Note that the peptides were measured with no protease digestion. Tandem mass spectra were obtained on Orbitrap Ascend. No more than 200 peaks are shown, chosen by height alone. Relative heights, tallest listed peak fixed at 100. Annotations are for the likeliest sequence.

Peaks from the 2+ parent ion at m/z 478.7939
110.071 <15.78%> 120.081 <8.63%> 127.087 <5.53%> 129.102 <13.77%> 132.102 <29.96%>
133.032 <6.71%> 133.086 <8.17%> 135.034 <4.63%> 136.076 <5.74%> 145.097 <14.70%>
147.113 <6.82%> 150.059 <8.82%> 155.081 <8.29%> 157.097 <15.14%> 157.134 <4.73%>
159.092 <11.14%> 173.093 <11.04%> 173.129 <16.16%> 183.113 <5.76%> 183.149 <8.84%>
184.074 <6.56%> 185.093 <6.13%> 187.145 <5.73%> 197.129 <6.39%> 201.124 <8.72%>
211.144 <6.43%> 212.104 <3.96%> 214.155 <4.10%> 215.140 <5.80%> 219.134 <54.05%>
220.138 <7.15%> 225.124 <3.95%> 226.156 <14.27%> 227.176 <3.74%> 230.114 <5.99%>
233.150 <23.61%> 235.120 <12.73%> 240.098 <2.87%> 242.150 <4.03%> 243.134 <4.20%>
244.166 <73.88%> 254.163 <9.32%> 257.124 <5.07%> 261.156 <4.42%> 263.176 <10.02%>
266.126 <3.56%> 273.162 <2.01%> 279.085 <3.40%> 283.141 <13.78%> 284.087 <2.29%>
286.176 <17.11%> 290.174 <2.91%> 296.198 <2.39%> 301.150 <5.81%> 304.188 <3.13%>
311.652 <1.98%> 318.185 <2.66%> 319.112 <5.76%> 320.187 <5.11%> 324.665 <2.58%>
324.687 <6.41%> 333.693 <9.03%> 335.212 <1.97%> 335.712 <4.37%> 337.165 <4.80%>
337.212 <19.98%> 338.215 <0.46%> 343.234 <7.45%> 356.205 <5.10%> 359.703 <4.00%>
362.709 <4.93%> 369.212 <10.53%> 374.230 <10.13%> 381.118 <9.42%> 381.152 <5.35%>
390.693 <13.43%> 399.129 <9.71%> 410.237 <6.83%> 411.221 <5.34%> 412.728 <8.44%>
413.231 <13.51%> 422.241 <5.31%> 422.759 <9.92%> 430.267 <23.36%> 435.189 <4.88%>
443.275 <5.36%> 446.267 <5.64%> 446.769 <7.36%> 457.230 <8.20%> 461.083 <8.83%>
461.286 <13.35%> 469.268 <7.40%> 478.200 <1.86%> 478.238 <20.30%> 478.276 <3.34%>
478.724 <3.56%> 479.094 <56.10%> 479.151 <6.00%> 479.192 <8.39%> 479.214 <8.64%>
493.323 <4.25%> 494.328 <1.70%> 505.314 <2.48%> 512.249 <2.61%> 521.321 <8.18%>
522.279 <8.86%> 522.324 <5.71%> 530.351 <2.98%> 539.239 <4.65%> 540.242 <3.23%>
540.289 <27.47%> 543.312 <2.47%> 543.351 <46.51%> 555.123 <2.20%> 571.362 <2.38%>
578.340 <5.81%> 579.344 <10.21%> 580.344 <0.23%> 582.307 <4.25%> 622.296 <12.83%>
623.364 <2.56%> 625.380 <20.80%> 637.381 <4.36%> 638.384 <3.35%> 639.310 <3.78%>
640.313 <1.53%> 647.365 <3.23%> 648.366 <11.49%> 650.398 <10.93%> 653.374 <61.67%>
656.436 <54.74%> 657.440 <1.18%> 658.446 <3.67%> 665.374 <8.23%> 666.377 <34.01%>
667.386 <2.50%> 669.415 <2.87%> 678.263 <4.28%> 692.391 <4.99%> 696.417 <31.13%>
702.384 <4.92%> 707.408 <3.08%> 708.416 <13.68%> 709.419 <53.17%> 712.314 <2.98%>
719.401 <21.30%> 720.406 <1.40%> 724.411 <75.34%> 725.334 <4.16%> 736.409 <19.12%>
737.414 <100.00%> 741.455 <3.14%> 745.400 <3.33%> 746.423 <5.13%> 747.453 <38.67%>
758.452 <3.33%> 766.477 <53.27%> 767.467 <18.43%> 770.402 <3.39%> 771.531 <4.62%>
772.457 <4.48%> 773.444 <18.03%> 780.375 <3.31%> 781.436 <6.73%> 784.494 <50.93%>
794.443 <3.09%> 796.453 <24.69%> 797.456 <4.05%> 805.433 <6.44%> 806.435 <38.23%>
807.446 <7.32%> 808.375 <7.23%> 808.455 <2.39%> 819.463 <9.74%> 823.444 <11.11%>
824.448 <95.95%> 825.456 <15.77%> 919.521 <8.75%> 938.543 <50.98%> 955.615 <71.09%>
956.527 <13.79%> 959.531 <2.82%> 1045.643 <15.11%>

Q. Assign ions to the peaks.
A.
mz,ion
147.113,y1
244.166,y2
343.234,y3
430.267,y4
543.351,y5
656.436,y6
784.494,y7
443.275,y8++
173.093,b2
301.150,b3
129.102,y1-H2O
226.156,y2-H2O
263.176,y5-H2O++
766.477,y7-H2O
767.467,y7-NH3
155.081,b2-H2O
283.141,b3-H2O
145.097,a2
657.440,y6 isotope

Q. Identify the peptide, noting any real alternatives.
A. ATQILSVPK 0.99

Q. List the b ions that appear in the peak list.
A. b2 and b3.

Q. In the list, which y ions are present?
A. y1, y2, y3, y4, y5, y6, y7 and y8.